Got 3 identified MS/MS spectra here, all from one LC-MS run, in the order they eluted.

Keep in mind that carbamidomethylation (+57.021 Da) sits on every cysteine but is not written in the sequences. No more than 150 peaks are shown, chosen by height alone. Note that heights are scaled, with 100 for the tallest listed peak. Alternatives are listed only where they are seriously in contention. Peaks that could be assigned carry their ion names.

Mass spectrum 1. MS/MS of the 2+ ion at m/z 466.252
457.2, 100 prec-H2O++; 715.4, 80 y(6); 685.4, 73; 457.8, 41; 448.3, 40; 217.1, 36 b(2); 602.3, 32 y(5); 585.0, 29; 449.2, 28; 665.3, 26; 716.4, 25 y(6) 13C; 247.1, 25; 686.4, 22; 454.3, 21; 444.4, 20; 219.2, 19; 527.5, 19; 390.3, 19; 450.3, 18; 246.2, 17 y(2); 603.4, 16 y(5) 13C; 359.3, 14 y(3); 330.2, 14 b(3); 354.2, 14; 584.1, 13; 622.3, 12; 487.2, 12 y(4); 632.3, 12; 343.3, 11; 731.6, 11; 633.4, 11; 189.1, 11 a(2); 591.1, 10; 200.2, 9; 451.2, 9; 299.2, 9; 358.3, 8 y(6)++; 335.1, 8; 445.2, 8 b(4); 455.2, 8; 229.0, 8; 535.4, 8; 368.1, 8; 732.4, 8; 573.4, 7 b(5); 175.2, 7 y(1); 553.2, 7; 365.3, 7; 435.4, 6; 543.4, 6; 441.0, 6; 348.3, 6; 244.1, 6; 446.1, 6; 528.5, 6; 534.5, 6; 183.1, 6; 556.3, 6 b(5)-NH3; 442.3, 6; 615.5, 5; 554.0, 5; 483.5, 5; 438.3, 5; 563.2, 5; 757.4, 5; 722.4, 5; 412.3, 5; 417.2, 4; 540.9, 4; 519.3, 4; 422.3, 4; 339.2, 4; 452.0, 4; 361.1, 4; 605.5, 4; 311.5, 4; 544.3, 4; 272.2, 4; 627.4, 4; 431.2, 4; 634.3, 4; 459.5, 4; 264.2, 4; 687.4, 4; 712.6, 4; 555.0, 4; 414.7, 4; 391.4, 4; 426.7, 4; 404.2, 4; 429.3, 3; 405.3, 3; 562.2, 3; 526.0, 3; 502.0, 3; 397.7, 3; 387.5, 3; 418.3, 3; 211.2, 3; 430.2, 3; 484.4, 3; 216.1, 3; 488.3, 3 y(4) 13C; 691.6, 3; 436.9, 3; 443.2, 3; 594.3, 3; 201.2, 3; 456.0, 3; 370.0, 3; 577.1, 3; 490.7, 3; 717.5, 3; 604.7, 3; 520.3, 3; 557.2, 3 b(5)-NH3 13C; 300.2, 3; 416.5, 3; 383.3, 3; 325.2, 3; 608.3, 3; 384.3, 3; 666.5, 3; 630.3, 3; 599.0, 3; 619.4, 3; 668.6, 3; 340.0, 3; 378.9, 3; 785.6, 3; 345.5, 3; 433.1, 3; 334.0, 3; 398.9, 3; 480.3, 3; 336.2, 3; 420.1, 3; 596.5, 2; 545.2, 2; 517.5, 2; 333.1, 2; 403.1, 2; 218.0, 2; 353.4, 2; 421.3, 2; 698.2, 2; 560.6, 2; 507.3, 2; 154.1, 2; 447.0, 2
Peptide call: SELDQLAR (confidence 0.95)
Calculated mass: 930.4771 Da
Bonds covered: 6 of 7
Residues the ladder does not order: S1-E2

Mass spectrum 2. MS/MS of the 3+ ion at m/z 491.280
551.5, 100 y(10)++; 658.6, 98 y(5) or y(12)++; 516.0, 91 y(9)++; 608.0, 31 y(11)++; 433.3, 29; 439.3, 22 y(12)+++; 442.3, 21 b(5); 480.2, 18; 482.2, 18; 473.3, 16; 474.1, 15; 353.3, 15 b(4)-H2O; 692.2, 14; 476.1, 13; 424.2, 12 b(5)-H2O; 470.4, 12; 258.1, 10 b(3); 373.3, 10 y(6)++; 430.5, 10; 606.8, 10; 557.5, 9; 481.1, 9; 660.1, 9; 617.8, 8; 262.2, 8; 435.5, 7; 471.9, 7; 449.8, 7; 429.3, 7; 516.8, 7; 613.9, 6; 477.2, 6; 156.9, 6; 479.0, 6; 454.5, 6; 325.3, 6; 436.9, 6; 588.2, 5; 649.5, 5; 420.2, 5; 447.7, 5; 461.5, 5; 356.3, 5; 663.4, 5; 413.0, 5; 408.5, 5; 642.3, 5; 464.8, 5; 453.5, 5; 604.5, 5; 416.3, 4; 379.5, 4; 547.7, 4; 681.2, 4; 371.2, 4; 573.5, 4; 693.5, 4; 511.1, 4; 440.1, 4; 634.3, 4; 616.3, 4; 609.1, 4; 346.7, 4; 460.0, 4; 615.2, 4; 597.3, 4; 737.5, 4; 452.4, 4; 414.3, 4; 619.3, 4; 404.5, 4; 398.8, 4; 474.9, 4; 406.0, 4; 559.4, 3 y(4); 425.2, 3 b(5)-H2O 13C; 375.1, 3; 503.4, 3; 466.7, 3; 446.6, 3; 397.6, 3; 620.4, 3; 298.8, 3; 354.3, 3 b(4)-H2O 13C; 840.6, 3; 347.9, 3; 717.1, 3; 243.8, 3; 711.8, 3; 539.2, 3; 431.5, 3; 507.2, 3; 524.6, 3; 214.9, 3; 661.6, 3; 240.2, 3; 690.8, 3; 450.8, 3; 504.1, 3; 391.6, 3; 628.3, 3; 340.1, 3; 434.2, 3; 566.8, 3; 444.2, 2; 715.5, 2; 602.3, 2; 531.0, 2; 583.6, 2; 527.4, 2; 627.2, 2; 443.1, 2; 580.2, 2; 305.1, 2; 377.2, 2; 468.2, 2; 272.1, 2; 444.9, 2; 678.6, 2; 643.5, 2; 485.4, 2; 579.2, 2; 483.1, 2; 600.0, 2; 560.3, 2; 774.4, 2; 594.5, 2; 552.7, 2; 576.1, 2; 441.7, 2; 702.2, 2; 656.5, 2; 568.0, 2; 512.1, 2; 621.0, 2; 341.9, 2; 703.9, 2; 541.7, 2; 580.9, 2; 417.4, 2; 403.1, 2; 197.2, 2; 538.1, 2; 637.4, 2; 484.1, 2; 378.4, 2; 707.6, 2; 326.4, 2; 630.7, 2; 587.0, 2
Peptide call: GVTLAGIDSVMRPR (confidence 0.98)
Calculated mass: 1470.7977 Da
Bonds covered: 6 of 13
Residues the ladder does not order: G1-V2, G6-D8, S9-V10, M11-R14

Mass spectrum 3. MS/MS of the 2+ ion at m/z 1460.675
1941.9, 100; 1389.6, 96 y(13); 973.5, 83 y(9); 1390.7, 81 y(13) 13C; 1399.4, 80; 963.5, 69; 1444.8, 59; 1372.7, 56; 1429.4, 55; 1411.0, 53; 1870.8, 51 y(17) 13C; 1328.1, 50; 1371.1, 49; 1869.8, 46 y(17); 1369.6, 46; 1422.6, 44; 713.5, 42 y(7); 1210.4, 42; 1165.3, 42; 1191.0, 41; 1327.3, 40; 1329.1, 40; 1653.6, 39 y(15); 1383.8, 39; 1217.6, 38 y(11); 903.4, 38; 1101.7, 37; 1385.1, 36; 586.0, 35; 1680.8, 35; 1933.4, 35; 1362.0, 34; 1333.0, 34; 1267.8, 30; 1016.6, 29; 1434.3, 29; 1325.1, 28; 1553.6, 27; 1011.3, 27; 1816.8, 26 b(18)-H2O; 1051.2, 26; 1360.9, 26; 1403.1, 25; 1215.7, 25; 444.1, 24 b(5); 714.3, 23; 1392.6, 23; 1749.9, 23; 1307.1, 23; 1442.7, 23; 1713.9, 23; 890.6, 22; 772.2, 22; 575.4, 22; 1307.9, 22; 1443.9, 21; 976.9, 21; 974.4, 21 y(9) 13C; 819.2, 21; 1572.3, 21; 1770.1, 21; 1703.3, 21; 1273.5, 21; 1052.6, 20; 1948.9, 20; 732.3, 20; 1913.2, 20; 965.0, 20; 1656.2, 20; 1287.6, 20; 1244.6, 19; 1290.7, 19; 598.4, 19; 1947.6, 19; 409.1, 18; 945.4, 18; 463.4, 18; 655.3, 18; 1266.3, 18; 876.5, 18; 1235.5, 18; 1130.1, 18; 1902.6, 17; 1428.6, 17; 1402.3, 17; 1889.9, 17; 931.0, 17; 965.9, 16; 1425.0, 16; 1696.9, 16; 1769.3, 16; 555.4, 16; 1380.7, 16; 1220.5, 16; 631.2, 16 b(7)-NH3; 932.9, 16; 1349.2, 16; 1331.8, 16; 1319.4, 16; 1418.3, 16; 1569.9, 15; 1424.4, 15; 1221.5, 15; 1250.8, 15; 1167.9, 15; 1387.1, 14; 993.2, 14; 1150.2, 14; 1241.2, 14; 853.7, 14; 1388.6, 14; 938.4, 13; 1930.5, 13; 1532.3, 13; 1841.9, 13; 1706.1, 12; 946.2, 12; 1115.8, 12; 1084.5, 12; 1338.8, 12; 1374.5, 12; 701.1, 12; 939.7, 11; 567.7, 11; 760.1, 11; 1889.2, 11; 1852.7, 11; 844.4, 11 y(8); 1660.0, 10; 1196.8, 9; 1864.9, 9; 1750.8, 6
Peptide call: QGSGNFGFNAATDTYGDMIEMGILDPAK (confidence 0.90)
Calculated mass: 2919.3055 Da
Bonds covered: 8 of 27
Residues the ladder does not order: Q1-N5, F6-A11, T12-D13, T14-Y15, G16-D17, M18-I19, G22-K28

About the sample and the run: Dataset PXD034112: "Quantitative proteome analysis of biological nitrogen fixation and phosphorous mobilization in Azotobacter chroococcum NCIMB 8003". Label-free quantitative proteomics of the free-living diazotroph Azotobacter chroococcum grown under nitrogen-fixing (diazotrophic) and/or phosphorus-mobilizing conditions. Cells were sampled at matched growth and consumption rates to compare proteome changes between conditions. The dataset was later reanalysed to test how statistical methods affect functional enrichment. Sample details: organism: Azotobacter chroococcum; strain: NCIMB 8003; material: cells. Cleaved with trypsin. How were the spectra acquired? On Orbitrap Fusion, using CID. Fragment masses are of low resolution, good to about 0.5 m/z.